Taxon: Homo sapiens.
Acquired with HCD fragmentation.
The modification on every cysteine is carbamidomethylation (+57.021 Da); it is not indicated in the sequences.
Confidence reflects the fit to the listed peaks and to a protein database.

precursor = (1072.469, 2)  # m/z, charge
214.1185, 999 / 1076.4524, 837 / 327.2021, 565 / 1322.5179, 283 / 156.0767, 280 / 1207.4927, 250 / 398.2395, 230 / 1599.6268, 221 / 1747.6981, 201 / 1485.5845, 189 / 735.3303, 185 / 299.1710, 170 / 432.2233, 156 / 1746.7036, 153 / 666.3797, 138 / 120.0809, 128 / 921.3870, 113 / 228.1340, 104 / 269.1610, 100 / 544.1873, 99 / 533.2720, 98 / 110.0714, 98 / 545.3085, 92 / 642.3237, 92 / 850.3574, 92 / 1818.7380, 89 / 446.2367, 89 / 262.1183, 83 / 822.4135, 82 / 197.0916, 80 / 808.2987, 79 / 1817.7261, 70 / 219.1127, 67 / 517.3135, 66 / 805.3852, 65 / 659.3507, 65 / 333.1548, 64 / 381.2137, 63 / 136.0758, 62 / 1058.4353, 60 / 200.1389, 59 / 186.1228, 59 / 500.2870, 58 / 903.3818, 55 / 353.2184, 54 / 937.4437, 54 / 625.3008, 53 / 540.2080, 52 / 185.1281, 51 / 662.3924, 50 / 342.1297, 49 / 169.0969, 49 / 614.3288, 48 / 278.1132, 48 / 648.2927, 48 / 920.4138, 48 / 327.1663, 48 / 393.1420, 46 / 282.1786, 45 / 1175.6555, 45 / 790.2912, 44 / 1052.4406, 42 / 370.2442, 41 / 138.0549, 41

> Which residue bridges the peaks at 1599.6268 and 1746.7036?
The peaks are 147.0768 apart, matching phenylalanine (F) with residue mass 147.0684.

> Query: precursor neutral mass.
It is 2142.923 Da, since (m/z − 1.00728) × 2 gives that value.

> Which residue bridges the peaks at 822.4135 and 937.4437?
Observed difference: 115.0302. Matching residue: aspartate (D). Residue mass: 115.0269.

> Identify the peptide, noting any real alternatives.
VNIAFNYDMPEDSDTYLH
How sure: very high, 99%

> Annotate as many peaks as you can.
110.07 is Imm-H, 120.08 is Imm-F, 136.08 is Imm-Y, 156.08 is y1, 185.13 is internal IA, 186.12 is a2, 197.09 is b2-NH3, 200.14 is internal NI-CO, 214.12 is b2, 219.11 is internal AF, 228.13 is internal NI, 262.12 is internal FN, 269.16 is y2, 278.11 is internal NY, 299.17 is internal NIA, 327.20 is b3, 333.15 is internal AFN, 342.13 is internal PED, 370.24 is a4, 381.21 is b4-NH3, 393.14 is internal NYD, 398.24 is b4, 432.22 is y3, 446.24 is internal NIAF, 517.31 is a5, 533.27 is y4, 540.21 is internal FNYD, 544.19 is internal PEDSD, 545.31 is b5, 642.32 is b6-NH3, 648.29 is y5, 659.35 is b6, 735.33 is y6, 805.39 is b7-NH3, 822.41 is b7, 850.36 is y7, 920.41 is b8-NH3, 937.44 is b8, 1058.44 is y9-H2O, 1076.45 is y9, 1207.49 is y10, 1322.52 is y11, 1485.58 is y12, 1599.63 is y13, 1746.70 is y14, 1747.70 is y14 isotope, 1817.73 is y15, 1818.74 is y15 isotope

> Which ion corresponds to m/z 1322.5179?
The peak at m/z 1322.5179 comes from y11, that is, the last 11 residues (DMPEDSDTYLH), charge 1+.

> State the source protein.
Spliceosome RNA helicase DDX39B (DDX39B, Q13838), residues 356 to 373.